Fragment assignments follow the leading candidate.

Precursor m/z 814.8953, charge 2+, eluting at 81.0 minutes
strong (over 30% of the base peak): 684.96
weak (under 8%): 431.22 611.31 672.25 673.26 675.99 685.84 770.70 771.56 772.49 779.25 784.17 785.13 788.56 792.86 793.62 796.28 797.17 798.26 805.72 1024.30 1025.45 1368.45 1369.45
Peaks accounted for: -
Top hit: not identified

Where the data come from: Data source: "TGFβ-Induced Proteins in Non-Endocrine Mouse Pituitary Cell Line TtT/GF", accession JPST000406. Source organism: Mus musculus. Recorded for this sample: strain: TtT/GF; material: cultured cells; silac mix: vehicle (light) and SB431542 TGFβ receptor I inhibitor (heavy); fraction: fraction 11. Cleavage enzyme: trypsin. Instrument | LTQ Orbitrap. Low-resolution MS/MS; allow 0.5 m/z on fragment masses.